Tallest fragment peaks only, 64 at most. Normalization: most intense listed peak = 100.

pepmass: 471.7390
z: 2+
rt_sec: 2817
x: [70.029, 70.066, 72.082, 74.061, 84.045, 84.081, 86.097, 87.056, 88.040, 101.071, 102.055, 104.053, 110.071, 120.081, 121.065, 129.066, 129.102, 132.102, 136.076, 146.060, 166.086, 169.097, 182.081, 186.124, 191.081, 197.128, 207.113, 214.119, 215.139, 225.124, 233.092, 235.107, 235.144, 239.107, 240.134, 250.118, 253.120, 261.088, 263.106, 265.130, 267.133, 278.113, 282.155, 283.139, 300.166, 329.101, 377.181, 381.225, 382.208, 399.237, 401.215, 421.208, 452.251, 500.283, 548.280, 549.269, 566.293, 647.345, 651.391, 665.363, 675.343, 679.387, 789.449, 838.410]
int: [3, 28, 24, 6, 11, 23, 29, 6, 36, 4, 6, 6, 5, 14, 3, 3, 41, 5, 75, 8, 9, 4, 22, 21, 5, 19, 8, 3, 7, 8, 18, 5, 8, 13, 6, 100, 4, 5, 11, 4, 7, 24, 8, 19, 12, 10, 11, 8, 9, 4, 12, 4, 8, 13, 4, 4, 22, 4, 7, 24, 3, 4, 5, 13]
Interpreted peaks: 166.086 [y1 +F], 267.133 [y2 +T], 452.251 [y4 +GK], 566.293 [y5 +N], 665.363 [y6 +V], 278.113 [b2 +NY], 377.181 [b3 +V], 548.280 [y5-H2O], 549.269 [y5-NH3], 647.345 [y6-H2O], 261.088 [b2-NH3], 87.056 [a1], 250.118 [a2], 300.166 [internal NGK], 399.237 [internal VNGK], 401.215 [internal NGKT], 72.082 [Imm-V], 74.061 [Imm-T], 84.081 [Imm-K-NH3], 120.081 [Imm-F], 136.076 [Imm-Y]
Suggested sequence: NYVNGKTF (very high)
Modifications: none
Formula: C43H63N11O13
Calculated monoisotopic mass: 941.4607 Da
Cleavages seen: 5 of 7
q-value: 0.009
Organism: Homo sapiens
Residues whose order the peaks leave open: N1-Y2, G5-K6

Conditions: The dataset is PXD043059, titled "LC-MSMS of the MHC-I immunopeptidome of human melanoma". Species of origin: Homo sapiens. The sample: extract: MHC class I immunoprecipitated peptides. Prep note: protease digestion skipped. Instrument for these spectra: orbitrap.